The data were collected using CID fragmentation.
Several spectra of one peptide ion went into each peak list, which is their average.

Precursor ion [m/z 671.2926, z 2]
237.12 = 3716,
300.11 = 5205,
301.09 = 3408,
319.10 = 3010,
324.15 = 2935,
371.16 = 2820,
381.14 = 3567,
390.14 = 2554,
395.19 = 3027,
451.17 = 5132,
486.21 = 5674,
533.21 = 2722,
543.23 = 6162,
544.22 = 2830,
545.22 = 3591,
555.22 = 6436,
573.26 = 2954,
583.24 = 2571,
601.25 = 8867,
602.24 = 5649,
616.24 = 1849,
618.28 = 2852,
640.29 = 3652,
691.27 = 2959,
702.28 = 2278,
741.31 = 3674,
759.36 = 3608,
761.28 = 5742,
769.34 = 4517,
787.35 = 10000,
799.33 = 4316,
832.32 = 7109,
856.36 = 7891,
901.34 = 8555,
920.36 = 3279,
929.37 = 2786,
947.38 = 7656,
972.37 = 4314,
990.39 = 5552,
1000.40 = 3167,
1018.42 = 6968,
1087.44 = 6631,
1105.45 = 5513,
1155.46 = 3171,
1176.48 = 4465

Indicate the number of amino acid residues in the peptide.
A total of 13 residues.

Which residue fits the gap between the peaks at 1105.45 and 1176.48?
It works out to 71.03, which fits alanine (A) (residue mass 71.04).

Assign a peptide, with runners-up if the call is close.
  VSPSDGPFC(+57.02)ASAF 99%

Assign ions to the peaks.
{"y2": 237.12, "int. PSD": 300.11, "int. C(+57.02)AS-18": 301.09, "int. C(+57.02)AS": 319.10, "y3": 324.15, "int. C(+57.02)ASA": 390.14, "y4": 395.19, "b5": 486.21, "b6": 543.23, "y5": 555.22, "int. PSDGPF": 601.25, "b7": 640.29, "y6": 702.28, "a8": 759.36, "b8-18": 769.34, "b8": 787.35, "y7": 799.33, "y8": 856.36, "b9-18": 929.37, "b9": 947.38, "b10-18": 1000.40, "b10": 1018.42, "b11-18": 1087.44, "b11": 1105.45, "y11": 1155.46, "b12": 1176.48}

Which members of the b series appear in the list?
b5, b6, b7, b8, b9, b10, b11 and b12.